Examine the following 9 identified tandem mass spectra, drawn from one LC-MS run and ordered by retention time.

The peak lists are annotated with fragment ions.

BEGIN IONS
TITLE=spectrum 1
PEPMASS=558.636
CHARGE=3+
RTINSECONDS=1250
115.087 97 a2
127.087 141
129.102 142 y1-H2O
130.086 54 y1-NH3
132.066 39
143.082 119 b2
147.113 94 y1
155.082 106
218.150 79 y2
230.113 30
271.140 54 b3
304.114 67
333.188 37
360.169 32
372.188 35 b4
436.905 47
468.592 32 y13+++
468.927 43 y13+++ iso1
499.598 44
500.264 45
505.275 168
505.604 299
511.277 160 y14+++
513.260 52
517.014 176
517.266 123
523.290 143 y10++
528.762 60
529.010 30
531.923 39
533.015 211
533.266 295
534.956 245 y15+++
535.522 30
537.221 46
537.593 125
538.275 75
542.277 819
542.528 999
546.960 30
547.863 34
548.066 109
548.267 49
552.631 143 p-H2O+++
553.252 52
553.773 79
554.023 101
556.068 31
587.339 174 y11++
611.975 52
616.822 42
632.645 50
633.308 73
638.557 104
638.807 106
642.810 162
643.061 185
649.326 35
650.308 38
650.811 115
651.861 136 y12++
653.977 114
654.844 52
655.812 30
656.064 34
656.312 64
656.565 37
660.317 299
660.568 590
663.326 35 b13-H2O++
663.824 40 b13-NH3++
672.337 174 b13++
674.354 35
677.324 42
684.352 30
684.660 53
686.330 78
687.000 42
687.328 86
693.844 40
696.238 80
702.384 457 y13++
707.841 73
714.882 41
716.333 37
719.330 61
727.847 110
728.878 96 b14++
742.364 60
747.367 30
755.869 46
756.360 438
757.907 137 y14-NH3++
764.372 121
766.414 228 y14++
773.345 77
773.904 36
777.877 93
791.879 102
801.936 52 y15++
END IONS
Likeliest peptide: AAQTEKGGRTQSQLAK
Probability: 99%
Alternative assignments: -

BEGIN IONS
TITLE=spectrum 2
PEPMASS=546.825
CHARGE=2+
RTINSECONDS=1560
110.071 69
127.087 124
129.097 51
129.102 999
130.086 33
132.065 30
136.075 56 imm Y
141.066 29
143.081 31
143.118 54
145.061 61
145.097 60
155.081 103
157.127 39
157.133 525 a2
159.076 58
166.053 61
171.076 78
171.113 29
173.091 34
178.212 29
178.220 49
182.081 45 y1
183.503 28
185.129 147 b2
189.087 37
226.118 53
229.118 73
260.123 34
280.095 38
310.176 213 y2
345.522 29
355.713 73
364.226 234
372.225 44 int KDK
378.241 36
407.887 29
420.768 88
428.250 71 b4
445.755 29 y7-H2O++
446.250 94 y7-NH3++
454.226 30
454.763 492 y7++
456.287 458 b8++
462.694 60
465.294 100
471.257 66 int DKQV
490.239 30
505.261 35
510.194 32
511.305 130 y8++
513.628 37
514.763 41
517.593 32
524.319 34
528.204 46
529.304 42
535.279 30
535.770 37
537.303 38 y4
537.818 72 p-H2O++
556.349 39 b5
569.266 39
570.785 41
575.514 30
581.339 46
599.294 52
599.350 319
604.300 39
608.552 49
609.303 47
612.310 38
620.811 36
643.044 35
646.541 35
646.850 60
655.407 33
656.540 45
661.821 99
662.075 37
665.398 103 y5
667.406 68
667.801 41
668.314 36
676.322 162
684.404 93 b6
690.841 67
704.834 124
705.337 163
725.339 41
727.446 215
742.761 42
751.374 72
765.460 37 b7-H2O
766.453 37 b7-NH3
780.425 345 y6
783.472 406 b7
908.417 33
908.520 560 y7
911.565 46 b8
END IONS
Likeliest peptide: AIKDKQVKY
Probability: 99%
Alternative assignments: -

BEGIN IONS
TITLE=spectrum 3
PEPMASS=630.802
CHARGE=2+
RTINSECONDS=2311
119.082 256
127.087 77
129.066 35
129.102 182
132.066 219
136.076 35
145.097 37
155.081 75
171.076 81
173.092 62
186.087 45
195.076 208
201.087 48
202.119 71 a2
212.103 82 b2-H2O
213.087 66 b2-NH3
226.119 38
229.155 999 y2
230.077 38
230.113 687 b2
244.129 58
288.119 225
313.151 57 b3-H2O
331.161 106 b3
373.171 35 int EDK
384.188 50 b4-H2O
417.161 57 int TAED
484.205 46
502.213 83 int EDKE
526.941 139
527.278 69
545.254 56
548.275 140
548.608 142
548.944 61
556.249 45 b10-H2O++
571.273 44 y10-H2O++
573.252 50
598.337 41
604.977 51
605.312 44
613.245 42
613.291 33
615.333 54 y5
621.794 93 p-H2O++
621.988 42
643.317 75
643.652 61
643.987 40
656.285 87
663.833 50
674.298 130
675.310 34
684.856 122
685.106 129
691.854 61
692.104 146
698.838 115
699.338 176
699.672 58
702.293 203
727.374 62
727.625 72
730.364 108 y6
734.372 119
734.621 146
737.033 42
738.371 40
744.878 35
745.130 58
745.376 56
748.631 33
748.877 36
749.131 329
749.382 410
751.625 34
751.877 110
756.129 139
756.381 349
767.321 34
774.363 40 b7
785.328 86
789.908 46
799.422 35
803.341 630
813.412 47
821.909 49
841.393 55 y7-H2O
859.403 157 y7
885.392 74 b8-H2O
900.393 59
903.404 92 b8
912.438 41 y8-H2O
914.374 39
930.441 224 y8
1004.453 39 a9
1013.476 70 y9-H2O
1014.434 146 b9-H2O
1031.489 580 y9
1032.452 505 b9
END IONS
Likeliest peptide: TQTAEDKEEPL
Probability: 99%
Alternative assignments: -

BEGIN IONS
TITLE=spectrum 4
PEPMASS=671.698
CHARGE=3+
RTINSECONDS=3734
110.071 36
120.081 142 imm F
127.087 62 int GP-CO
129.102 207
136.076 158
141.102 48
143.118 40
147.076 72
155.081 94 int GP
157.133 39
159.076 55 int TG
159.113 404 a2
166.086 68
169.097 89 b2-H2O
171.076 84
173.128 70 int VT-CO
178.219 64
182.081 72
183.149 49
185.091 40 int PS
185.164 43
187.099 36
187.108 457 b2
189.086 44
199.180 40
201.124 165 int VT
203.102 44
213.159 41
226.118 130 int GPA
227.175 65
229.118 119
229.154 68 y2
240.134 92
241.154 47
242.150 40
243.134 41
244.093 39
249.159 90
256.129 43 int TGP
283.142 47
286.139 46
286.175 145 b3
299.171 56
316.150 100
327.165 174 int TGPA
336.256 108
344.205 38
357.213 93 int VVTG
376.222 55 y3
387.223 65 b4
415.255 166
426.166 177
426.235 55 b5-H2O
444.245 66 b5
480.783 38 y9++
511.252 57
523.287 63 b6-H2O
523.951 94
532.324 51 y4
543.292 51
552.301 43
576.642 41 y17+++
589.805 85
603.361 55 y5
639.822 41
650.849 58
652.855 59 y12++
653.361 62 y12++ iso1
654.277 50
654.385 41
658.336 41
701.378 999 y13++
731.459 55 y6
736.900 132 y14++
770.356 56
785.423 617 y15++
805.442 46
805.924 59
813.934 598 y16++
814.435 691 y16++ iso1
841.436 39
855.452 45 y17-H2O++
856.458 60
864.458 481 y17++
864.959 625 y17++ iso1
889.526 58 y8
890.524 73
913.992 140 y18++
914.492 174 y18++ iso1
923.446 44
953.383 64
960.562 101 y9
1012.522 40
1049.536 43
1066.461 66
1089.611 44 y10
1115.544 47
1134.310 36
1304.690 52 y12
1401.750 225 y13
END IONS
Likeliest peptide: SVVTGPAPSQEAGTKARFPL
Probability: 99%
Alternative assignments: -

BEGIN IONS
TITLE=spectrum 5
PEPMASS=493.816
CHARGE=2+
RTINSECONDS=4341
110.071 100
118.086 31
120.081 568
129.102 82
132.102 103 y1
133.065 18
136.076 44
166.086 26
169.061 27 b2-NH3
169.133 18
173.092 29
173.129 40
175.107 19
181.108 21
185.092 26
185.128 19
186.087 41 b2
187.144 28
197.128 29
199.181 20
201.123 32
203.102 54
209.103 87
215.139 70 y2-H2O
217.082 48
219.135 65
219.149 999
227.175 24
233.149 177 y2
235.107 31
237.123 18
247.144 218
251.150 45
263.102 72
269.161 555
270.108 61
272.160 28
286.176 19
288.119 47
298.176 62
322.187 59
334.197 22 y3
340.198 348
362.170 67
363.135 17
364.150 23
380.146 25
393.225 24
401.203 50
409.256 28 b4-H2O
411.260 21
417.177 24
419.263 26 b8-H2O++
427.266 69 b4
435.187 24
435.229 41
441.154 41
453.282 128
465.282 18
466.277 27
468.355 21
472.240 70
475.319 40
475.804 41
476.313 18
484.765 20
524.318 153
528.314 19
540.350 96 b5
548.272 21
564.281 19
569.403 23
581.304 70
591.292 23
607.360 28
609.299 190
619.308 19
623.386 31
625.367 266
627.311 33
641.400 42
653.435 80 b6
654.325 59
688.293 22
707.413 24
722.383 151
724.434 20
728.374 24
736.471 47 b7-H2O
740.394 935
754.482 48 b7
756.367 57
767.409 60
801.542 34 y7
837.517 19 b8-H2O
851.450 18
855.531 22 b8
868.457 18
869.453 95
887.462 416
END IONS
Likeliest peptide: GQKLILTTL
Probability: 90%
Alternative assignments: -
Likely also present: VFDTAIAHL (2+), giving 247.144 (b2), 269.161 (y2), 340.198 (y3), 362.170 (b3), 453.282 (y4), 524.318 (y5), 625.367 (y6), 740.394 (y7), 887.462 (y8)

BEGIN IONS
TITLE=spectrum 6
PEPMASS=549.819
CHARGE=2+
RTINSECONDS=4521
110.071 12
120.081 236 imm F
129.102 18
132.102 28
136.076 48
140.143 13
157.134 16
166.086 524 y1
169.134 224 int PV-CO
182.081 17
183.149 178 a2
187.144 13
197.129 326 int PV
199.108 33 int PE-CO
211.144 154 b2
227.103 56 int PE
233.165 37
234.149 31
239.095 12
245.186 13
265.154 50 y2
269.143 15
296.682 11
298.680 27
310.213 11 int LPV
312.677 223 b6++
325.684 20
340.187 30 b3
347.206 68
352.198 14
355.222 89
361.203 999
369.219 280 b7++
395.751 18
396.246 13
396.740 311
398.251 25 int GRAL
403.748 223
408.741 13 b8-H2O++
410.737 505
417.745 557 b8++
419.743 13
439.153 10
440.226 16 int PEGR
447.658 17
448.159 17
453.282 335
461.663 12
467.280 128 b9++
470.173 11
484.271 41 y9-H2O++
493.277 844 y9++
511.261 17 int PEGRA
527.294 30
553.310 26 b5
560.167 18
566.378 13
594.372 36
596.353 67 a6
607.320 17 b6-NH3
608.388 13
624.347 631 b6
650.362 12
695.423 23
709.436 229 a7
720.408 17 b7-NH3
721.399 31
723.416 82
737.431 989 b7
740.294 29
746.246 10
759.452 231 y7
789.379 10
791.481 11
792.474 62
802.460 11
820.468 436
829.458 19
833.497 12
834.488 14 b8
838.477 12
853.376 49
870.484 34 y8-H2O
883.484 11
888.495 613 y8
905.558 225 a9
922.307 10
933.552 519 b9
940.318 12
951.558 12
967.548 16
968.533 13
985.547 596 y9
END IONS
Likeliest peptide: LPEGRALPVF
Probability: 99%
Alternative assignments: -

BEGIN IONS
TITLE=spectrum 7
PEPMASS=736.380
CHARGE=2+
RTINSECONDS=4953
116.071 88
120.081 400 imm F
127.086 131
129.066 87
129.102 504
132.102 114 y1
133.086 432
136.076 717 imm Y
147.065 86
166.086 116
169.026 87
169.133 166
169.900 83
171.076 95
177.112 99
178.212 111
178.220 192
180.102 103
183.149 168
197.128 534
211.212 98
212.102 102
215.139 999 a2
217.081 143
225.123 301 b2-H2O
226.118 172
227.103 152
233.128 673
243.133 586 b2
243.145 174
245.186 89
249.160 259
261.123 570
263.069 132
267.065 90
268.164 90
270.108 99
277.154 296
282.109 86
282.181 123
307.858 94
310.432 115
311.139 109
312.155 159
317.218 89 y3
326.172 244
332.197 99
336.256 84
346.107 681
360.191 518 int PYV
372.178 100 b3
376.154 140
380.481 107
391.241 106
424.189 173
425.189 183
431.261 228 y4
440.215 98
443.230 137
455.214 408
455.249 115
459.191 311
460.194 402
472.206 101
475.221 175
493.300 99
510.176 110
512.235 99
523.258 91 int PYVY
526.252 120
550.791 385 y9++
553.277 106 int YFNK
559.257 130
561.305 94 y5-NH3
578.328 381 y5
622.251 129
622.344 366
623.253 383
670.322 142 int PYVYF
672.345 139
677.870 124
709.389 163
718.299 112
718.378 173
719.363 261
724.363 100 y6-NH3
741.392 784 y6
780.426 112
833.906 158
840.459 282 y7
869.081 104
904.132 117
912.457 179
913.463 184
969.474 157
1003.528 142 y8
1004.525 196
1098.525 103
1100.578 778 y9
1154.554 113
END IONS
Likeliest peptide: ELEPYVYFNKGL
Probability: 99%
Alternative assignments: -

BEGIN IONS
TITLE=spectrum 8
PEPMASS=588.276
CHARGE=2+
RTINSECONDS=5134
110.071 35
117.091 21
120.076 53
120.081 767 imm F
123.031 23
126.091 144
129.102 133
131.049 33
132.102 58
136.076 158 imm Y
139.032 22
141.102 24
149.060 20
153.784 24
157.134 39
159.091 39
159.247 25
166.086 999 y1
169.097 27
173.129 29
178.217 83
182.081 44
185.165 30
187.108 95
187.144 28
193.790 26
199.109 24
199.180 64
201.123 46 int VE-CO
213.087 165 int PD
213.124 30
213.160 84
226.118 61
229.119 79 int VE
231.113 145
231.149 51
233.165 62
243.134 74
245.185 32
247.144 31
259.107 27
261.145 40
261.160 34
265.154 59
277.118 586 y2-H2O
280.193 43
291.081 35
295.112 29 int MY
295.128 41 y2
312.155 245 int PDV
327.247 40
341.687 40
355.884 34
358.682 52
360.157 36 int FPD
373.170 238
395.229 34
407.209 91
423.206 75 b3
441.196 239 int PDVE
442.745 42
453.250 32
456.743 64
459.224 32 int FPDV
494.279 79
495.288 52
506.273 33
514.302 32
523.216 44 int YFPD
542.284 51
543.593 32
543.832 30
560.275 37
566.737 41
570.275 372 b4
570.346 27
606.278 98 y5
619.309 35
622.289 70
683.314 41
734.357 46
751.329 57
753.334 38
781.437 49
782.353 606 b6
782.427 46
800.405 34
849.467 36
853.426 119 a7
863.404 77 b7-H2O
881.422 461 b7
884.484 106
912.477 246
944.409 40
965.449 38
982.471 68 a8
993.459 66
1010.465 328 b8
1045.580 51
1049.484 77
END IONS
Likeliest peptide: KMYFPDVEF
Probability: 99%
Alternative assignments: -

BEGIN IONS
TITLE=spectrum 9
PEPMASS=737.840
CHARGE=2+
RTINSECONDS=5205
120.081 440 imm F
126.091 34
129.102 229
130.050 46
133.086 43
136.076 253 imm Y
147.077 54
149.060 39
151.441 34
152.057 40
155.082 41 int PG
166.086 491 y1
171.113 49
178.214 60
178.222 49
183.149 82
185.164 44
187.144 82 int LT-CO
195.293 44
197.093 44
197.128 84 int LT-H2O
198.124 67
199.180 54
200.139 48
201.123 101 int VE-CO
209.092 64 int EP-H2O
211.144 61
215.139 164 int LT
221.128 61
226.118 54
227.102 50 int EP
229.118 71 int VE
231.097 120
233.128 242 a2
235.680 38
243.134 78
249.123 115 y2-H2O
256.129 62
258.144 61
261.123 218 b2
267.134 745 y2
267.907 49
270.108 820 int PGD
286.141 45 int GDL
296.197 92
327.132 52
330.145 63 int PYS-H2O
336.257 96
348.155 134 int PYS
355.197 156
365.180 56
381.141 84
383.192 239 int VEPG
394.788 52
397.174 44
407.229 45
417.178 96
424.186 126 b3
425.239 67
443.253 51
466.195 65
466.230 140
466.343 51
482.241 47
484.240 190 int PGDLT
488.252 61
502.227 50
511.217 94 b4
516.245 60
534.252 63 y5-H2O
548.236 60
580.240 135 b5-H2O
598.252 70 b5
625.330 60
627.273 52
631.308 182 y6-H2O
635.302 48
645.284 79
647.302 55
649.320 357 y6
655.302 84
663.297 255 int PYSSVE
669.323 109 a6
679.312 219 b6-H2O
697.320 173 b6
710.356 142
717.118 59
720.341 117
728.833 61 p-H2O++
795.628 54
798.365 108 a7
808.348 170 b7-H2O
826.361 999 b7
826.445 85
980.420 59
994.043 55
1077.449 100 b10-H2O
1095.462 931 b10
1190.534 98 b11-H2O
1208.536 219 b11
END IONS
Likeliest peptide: YPYSSVEPGDLTF
Probability: 98%
Alternative assignments: -

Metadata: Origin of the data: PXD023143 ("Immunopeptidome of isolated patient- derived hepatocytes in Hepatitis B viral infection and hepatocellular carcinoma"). Species sampled: Homo sapiens. A protease was not used on the sample before the peptides were measured. Spectra were recorded on Orbitrap Fusion Lumos using HCD fragmentation.